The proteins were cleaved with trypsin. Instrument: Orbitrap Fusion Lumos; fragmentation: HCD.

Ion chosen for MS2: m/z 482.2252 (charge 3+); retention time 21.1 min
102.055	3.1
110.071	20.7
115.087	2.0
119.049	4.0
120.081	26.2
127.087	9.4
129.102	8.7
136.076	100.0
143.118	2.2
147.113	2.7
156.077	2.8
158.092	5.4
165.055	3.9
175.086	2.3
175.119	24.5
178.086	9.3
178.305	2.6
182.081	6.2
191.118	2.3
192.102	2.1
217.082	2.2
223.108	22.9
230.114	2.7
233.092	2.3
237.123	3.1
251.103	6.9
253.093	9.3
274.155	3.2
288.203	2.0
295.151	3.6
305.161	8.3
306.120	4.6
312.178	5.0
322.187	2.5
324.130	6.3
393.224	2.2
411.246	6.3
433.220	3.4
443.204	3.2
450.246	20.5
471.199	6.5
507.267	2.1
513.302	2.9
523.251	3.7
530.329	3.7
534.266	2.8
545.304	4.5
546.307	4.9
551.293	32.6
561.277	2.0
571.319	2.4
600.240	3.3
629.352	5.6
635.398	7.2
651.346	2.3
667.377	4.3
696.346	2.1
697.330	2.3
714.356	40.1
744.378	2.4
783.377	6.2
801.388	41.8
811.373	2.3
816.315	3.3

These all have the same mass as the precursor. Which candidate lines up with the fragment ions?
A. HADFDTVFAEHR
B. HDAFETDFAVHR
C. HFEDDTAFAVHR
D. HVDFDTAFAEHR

Answer: B, HDAFETDFAVHR. Matched b and y fragment ions: 5 for A, 11 for B, 5 for C and 2 for D.

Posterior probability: 99%
Marked peaks:
120.081,imm. F
175.119,y1
110.071,imm. H
253.093,b2
471.199,b4
411.246,y3
324.130,b3
629.352,y5
158.092,y1-NH3
312.178,y2
306.120,b3-H2O
295.151,y2-NH3
600.240,b5
816.315,b7
443.204,a4
102.055,imm. E
744.378,y6
561.277,y9++